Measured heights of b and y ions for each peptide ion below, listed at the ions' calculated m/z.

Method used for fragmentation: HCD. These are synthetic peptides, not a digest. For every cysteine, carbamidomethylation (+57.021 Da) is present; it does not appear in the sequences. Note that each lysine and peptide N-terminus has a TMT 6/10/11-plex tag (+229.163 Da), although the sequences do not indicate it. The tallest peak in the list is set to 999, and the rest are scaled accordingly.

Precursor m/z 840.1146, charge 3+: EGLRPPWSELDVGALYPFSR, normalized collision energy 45
(175.119 : 440) (y1)
(262.151 : 90) (y2)
(343.213 : 40) (b4^2)
(359.213 : 240) (b1)
(409.219 : 30) (y3)
(416.234 : 300) (b2)
(506.272 : 380) (y4)
(529.318 : 300) (b3)
(533.306 : 10) (b7^2)
(576.822 : 40) (b8^2)
(641.343 : 200) (b9^2)
(685.419 : 100) (b4)
(697.885 : 90) (b10^2)
(727.370 : 20) (y13^2)
(755.399 : 999) (b11^2)
(782.420 : 80) (y6)
(804.933 : 130) (b12^2)
(833.444 : 490) (b13^2)
(853.457 : 70) (y7)
(868.962 : 140) (b14^2)
(910.478 : 260) (y8)
(917.462 : 20) (y16^2)
(1009.547 : 450) (y9)
(1080.565 : 40) (y19^2)
(1124.573 : 170) (y10)
(1152.636 : 60) (b8)
(1172.612 : 20) (b19^2)
(1237.658 : 90) (y11)
(1281.679 : 90) (b9)
(1366.700 : 50) (y12)
(1453.732 : 60) (y13)
(1509.790 : 70) (b11)
(1665.880 : 20) (b13)
(1736.864 : 30) (y15)
(1833.917 : 20) (y16)

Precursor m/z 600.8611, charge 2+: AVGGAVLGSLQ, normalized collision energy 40
(147.076 : 569) (y1)
(260.160 : 170) (y2)
(301.207 : 170) (b1)
(347.193 : 10) (y3)
(400.276 : 160) (b2)
(457.297 : 70) (b3)
(514.319 : 180) (b4)
(585.356 : 999) (b5)
(684.424 : 999) (b6)
(797.508 : 190) (b7)
(854.530 : 140) (b8)
(941.562 : 100) (b9)

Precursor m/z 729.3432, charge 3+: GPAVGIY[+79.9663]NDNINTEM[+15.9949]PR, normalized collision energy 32
(175.119 : 130) (y1)
(272.172 : 360) (y2)
(287.192 : 40) (b1)
(419.207 : 140) (y3)
(455.282 : 380) (b3)
(548.250 : 110) (y4)
(554.350 : 719) (b4)
(611.371 : 999) (b5)
(649.297 : 280) (y5)
(724.456 : 809) (b6)
(763.340 : 769) (y6)
(876.424 : 140) (y7)
(967.485 : 150) (b7)
(990.467 : 100) (y8)
(1081.528 : 50) (b8)
(1105.494 : 70) (y9)
(1196.555 : 90) (b9)
(1310.598 : 80) (b10)

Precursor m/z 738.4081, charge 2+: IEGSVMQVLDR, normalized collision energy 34
(175.119 : 999) (y1)
(290.146 : 30) (y2)
(343.254 : 380) (b1)
(403.230 : 50) (y3)
(472.297 : 340) (b2)
(502.298 : 50) (y4)
(529.318 : 70) (b3)
(616.350 : 150) (b4)
(630.357 : 40) (y5)
(715.419 : 430) (b5)
(761.397 : 90) (y6)
(846.459 : 250) (b6)
(860.466 : 50) (y7)
(947.498 : 60) (y8)
(974.518 : 300) (b7)
(1004.519 : 290) (y9)
(1073.586 : 160) (b8)
(1133.562 : 400) (y10)
(1186.670 : 60) (b9)
(1301.697 : 390) (b10)

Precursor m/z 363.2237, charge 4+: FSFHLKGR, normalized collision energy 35
(175.119 : 210) (y1)
(232.140 : 110) (y2)
(280.519 : 150) (y5^3)
(295.203 : 320) (y3^2)
(351.745 : 999) (y4^2)
(374.703 : 10) (b4^2)
(377.239 : 20) (b1)
(420.274 : 330) (y5^2)
(464.271 : 350) (b2)
(493.809 : 70) (y6^2)
(537.325 : 20) (y7^2)
(589.398 : 30) (y3)
(611.339 : 60) (b3)
(702.482 : 20) (y4)
(748.398 : 20) (b4)

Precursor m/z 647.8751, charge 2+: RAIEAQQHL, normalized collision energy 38
(269.161 : 939) (y2)
(350.221 : 70) (b4^2)
(363.182 : 20) (y6^2)
(385.740 : 40) (b5^2)
(386.271 : 120) (b1)
(397.219 : 50) (y3)
(449.769 : 400) (b6^2)
(513.798 : 999) (b7^2)
(570.393 : 70) (b3)
(582.328 : 440) (b8^2)
(596.315 : 60) (y5)
(699.435 : 240) (b4)
(725.358 : 30) (y6)
(770.472 : 160) (b5)
(898.531 : 519) (b6)
(1026.589 : 789) (b7)

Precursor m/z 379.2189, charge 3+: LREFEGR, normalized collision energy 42
(175.119 : 529) (y1)
(232.140 : 999) (y2)
(250.181 : 210) (b2^2)
(314.703 : 160) (b3^2)
(343.254 : 410) (b1)
(361.183 : 420) (y3)
(388.237 : 60) (b4^2)
(397.201 : 60) (y6^2)
(452.758 : 50) (b5^2)
(499.355 : 10) (b2)
(508.251 : 290) (y4)
(637.294 : 180) (y5)

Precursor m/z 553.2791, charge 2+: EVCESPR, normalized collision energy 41
(175.119 : 699) (y1)
(272.172 : 170) (y2)
(359.204 : 969) (y3)
(458.281 : 460) (b2)
(618.312 : 350) (b3)
(648.277 : 170) (y5)
(747.354 : 999) (b4)
(834.386 : 350) (b5)